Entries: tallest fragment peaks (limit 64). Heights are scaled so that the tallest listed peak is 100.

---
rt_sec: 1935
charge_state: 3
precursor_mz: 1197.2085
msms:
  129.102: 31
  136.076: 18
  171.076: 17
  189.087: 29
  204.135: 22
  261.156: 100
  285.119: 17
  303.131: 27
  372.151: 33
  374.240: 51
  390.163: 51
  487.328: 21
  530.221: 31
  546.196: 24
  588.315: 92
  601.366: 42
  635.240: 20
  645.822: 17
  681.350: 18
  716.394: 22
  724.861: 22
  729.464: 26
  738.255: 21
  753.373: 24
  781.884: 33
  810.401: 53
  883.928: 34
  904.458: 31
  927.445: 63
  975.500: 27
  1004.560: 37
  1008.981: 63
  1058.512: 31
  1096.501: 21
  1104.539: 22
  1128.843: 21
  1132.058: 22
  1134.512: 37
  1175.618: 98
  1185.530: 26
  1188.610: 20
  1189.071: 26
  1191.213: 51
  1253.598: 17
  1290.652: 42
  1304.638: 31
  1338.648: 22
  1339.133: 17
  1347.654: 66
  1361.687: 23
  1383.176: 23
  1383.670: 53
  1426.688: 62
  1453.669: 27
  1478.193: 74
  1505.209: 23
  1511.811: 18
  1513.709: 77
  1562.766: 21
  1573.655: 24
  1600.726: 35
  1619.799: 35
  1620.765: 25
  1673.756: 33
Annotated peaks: 204.135 (y2) | 261.156 (y3) | 374.240 (y4) | 487.328 (y5) | 601.366 (y6) | 729.464 (y7) | 1004.560 (y10) | 1175.618 (y12) | 588.315 (y12²⁺) | 1290.652 (y13) | 645.822 (y13²⁺) | 1361.687 (y14) | 681.350 (y14²⁺) | 724.861 (y15²⁺) | 753.373 (y16²⁺) | 1562.766 (y17) | 781.884 (y17²⁺) | 1619.799 (y18) | 810.401 (y18²⁺) | 883.928 (y19²⁺) | 927.445 (y20²⁺) | 1008.981 (y21²⁺) | 1058.512 (y22²⁺) | 1132.058 (y23²⁺) | 1253.598 (y25²⁺) | 1347.654 (y27²⁺) | 1383.176 (y28²⁺) | 1426.688 (y29²⁺) | 1478.193 (y30²⁺) | 1513.709 (y31²⁺) | 1600.726 (y32²⁺) | 1096.501 (y33³⁺) | 1134.512 (y34³⁺) | 189.087 (b2) | 303.131 (b3) | 390.163 (b4) | 635.240 (b6) | 738.255 (b7) | 1573.655 (b15) | 129.102 (y1-H2O) | 1338.648 (y27-H2O²⁺) | 1339.133 (y27-NH3²⁺) | 1505.209 (y31-NH3²⁺) | 171.076 (b2-H2O) | 285.119 (b3-H2O) | 372.151 (b4-H2O) | 546.196 (b5-H2O) | 1191.213 (precursor-H2O³⁺) | 136.076 (immonium Y) | 1383.670 (y28²⁺ M+1)
Shortlist:
#1 STNSC(pam)ACSASTDKFVYSFGGGSADGNGSMKNLLGGK - 90%
Modified residues: propionamide on C5; Monoisotopic mass: 3588.5919 Da; Precursor mass error: +3.3 ppm; Bonds covered: 28 of 35; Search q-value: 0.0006; Neutral mass: 3588.604 Da; Residues whose order the peaks leave open: S1-T2, S10-T11, D12-K13, G25-N26, G27-M29, G35-K36

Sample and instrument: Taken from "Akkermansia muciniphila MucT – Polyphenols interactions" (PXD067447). The biological source of the sample is Akkermansia muciniphila ATCC BAA-835. Experimental condition: strain: MucT (ATCC BAA-835); material: cells; medium: basal medium; treatment: vehicle control; time: 12 h. Peptides were produced with trypsin as the protease. Mass spectrometer Orbitrap Exploris 480, fragmentation HCD.